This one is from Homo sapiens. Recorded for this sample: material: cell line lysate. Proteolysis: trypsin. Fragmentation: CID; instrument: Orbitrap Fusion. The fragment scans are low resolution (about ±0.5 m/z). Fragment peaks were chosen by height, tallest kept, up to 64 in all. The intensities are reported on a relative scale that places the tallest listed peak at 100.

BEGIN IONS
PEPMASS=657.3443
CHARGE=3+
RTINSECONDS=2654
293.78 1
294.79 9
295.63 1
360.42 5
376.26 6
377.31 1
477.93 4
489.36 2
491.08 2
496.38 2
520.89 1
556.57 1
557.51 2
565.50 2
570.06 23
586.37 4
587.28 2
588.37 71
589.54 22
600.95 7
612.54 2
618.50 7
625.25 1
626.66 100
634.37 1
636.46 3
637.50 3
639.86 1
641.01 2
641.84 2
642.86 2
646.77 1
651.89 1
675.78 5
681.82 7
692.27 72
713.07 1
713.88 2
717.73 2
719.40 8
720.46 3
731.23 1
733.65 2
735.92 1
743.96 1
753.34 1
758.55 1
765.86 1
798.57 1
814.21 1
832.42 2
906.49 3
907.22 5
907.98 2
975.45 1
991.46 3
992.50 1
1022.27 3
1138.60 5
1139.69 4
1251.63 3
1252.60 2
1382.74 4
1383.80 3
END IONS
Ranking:
1. [TMT6plex]-VC[Carbamidomethyl]VEFDGESWRK[TMT6plex]: 0.30
Fragment annotation:
- b9++, 626.66
- y9++, 692.27
- b3+, 588.37
- b3+ 13C, 589.54
- b3++, 294.79
- b10++, 719.40
- y1+, 376.26
- y9+, 1382.74
- y9+ 13C, 1383.80
- y6+, 991.46
- y6+ 13C, 992.50
- y1+ 13C, 377.31